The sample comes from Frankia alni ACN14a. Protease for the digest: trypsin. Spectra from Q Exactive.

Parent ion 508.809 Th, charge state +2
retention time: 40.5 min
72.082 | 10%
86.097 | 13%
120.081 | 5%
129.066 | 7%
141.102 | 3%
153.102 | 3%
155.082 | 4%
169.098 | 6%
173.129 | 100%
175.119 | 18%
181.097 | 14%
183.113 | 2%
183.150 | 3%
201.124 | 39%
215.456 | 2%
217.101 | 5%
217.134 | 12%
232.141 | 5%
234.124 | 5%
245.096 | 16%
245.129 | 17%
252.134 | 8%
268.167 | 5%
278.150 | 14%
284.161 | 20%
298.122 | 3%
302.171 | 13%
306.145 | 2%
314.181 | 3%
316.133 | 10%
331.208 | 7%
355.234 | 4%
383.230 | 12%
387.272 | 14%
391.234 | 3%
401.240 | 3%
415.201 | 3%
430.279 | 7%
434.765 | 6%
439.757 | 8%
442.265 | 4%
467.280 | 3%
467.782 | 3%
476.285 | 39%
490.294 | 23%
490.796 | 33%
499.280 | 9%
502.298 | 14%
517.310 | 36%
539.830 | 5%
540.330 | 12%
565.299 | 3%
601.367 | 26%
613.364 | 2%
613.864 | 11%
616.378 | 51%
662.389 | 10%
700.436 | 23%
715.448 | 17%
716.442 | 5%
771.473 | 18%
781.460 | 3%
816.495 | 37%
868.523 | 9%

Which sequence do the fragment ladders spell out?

The precursor sits at m/z 508.809 with charge 2+, so the neutral mass is 1015.603 Da.

y ions in order from the C-terminus, measured from water plus a proton (19.018):
y1 175.119: +156.101 = R
y2 232.141: +57.022 = G
y3 331.208: +99.067 = V
y4 430.279: +99.071 = V
y5 517.310: +87.031 = S
y6 616.378: +99.068 = V
y7 715.448: +99.070 = V
y8 816.495: +101.047 = T
Going from the last y ion to the whole peptide (MH+): 200.12 = tentatively L/I + S, or T + V, order unknown

Starting from a proton (1.007), the b series reads from the N-terminus:
b2 201.124: +200.117 = tentatively L/I + S, or T + V, order unknown
b3 302.171: +101.047 = T
b4 401.240: +99.069 = V

Result: <gap 200.117>TVVSVVGR, incomplete where a mass is shown.

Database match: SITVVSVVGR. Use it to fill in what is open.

- SI: calculated 200.116, observed 200.117
The peptide's calculated mass is 1015.603 Da.

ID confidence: near certain
Assignments:
173.129,a2
616.378,y6
201.124,b2
816.495,y8
517.310,y5
284.161,b3-H2O
175.119,y1
715.448,y7
302.171,b3
86.097,imm. L/I
383.230,b4-H2O
72.082,imm. V
430.279,y4
331.208,y3
232.141,y2
401.240,b4
314.181,y3-NH3
183.113,b2-H2O
Probably mixed in: M(+15.99)PAVVDLVR, 2+, precursor 508.28. Ions: b2 245.096, b3 316.133, y3 387.272, b4 415.201, y4 502.298, y5 601.367, y6 700.436, y7 771.473, y8 868.523